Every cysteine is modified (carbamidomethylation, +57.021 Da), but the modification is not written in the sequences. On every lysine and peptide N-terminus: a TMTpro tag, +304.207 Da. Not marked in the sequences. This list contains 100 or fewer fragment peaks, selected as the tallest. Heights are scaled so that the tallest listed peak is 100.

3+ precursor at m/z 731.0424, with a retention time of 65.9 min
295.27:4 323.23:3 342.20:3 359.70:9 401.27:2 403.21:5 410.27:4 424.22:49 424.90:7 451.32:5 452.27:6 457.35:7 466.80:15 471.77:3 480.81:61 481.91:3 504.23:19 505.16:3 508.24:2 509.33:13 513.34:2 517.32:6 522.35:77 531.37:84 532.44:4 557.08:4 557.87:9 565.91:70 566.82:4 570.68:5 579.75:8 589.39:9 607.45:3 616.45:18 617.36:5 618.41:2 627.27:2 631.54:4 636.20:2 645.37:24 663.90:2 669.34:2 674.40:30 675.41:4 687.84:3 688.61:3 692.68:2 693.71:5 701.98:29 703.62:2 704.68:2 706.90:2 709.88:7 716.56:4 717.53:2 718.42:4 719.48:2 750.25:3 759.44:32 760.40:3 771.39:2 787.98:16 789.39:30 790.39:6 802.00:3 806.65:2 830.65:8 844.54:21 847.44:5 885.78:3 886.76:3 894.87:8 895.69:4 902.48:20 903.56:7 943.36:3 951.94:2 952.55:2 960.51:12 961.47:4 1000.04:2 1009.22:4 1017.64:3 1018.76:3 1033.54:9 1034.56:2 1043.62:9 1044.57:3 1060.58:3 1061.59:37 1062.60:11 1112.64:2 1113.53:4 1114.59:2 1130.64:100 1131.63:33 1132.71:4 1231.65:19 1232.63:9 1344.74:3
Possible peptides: {"FHEEITPMLDGITNNR": "almost certain"}
Molecular formula: C89[13C]7H152N24[15N]2O30S | Monoisotopic mass: 2190.1064 Da | Mass error: -0.5 ppm | From protein: Rod cGMP-specific 3',5'-cyclic phosphodiesterase subunit alpha (PDE6A, P16499)
Assignments:
- y10, 1130.64
- b6^2+, 531.37
- y10^2+, 565.91
- b5^2+, 480.81
- a1 or b4^2+, 424.22
- b6, 1061.59
- y10 isotope, 1131.63
- b10^2+, 759.44
- y6, 674.40
- y7, 789.39
- b9^2+, 701.98
- b8^2+, 645.37
- b12^2+, 844.54
- y8, 902.48
- y11, 1231.65
- y4, 504.23
- y11^2+, 616.45
- b11^2+, 787.98
- b5, 960.51
- b6 isotope, 1062.60
- b6-H2O, 1043.62
- b2, 589.39
- y11 isotope, 1232.63
- b3^2+, 359.70
- y9, 1033.54
- b7^2+, 579.75
- y8 isotope, 903.56
- y9^2+, 517.32
- y7 isotope, 790.39
- b1, 452.27
- y3, 403.21
- b4, 847.44
- y6 isotope, 675.41
- b3, 718.42
- b15^2+, 1009.22
- b5 isotope, 961.47
- y12, 1344.74
- y4 isotope, 505.16
- b6-H2O isotope, 1044.57
- y14^2+, 802.00
- y9 isotope, 1034.56
- b3 isotope, 719.48

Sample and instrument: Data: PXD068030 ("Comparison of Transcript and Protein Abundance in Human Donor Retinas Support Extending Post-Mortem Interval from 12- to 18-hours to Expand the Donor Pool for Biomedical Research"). Organism: Homo sapiens. Experimental condition: material: retina (macular punch inferior to fovea); mixed in multiplex: post-mortem interval 12 h and 18 h, 7 donors; fraction: high pH fraction 27% acetonitrile. Proteins were cut into peptides with trypsin. MS instrument: Orbitrap Eclipse | fragmentation: CID. Expect fragment mass errors of up to 0.5 m/z.